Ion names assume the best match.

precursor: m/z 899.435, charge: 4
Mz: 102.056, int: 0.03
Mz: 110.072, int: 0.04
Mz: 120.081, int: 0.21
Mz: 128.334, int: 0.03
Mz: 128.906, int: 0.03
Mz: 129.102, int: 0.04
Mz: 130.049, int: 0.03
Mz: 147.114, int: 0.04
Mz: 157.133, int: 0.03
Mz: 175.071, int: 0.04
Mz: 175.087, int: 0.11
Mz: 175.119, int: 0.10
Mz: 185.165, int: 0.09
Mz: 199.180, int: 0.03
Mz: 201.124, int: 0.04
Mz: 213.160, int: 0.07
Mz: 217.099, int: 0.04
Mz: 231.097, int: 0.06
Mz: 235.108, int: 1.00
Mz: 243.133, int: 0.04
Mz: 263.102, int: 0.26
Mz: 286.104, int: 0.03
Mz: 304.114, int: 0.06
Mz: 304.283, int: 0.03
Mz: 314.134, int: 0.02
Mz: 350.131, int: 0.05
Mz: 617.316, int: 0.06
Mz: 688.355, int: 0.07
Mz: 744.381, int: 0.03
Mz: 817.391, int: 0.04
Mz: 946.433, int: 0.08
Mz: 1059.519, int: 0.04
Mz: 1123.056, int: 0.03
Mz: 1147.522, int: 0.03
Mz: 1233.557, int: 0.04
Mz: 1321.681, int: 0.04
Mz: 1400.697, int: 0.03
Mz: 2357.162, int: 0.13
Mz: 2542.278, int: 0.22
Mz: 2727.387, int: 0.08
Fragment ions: 235.108: a(2), 263.102: b(2), 2542.278: y(22), 120.081: imm(F), 175.119: y(1), 946.433: y(8), 688.355: y(6), 304.114: internal-SDT, 231.097: internal-TE, 617.316: y(5), 350.131: b(3), 110.072: imm(H), 817.391: y(7), 201.124: internal-LS, 243.133: internal-IE, 1059.519: y(9), 175.071: internal-SS, 1123.056: y(19)^2, 286.104: internal-SDT-18, 102.056: imm(E)
Top hit: DFSDTETASVALIENLQREELSSIEEAHAYAR (90%)
Modified residues: none; Monoisotopic mass: 3593.7122 Da; Cleavages seen: 10 of 31; Protein match: Nucleoid occlusion protein (noc, P37524)

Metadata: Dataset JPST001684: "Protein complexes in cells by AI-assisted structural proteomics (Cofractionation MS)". In terms of species, the sample is from Bacillus subtilis subsp. subtilis str. 168. Recorded for this sample: strain: 168. Proteins were digested with trypsin. Instrument = Q Exactive.